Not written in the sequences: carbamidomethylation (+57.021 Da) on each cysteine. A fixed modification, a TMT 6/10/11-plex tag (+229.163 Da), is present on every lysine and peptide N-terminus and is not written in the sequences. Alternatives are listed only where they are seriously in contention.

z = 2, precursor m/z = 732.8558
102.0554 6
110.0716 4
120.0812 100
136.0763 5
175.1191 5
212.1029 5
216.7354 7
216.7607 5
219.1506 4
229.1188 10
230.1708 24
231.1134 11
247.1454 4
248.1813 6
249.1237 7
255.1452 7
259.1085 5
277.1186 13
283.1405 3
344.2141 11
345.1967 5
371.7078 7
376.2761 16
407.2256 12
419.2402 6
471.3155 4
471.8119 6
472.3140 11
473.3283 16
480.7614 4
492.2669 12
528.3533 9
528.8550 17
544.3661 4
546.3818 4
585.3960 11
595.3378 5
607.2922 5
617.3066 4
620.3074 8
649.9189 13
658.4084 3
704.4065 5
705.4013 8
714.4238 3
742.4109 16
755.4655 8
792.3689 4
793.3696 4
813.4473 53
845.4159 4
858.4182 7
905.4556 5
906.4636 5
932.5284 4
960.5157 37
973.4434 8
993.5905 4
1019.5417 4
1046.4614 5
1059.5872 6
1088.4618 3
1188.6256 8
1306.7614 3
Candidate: FN(deam)DYFEFPR [60%] or something unlisted [40%]
Ions assigned:
y1+ +R	175.1191
y3+ +FP	419.2402
y6+ +YFE	858.4182
y7+ +D	973.4434
y8+ +N(deam)	1088.4618
b2+ +FN(deam)	492.2669
b3+ +D	607.2922
b6+ +YFE	1046.4614
y2-NH3+	255.1452
imm E	102.0554
imm F	120.0812
imm Y	136.0763
intact tag	230.1708

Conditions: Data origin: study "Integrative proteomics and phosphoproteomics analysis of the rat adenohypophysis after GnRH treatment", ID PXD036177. The biological material was derived from Rattus norvegicus. The sample: material: adenohypophysis; multiplexed conditions: negative control and GnRH (gonadorelin) treated. Digested with trypsin. Fragment spectra were generated by HCD and measured on Q Exactive HF.